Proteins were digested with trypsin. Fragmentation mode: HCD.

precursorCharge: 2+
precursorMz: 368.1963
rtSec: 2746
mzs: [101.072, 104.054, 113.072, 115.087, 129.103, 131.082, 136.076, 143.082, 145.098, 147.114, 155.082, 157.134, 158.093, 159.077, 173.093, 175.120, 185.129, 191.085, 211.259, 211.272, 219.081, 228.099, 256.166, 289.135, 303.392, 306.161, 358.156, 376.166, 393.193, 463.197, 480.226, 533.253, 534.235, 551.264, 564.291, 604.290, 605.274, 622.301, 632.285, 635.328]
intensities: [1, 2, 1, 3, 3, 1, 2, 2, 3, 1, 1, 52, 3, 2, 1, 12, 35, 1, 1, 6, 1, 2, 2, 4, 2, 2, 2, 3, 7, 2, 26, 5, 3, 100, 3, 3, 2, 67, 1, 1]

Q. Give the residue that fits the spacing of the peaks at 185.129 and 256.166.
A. Here the gap is 71.037, a match for alanine (A) with its residue mass of 71.037.

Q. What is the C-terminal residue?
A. R (arginine).

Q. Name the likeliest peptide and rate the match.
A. LAASSMR - very high, 99%

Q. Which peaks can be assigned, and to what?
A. 175.120 (y1), 306.161 (y2), 393.193 (y3), 480.226 (y4), 551.264 (y5), 622.301 (y6), 185.129 (b2), 256.166 (b3), 158.093 (y1-NH3), 289.135 (y2-NH3), 376.166 (y3-NH3), 463.197 (y4-NH3), 533.253 (y5-H2O), 534.235 (y5-NH3), 604.290 (y6-H2O), 605.274 (y6-NH3), 157.134 (a2), 115.087 (internal-AA-CO), 131.082 (internal-AS-CO), 143.082 (internal-AA), 159.077 (internal-AS), 191.085 (internal-SM-CO), 219.081 (internal-SM), 104.054 (immonium M)

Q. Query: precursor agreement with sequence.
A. With a calculated m/z of 368.1945, the error comes to +4.8 ppm.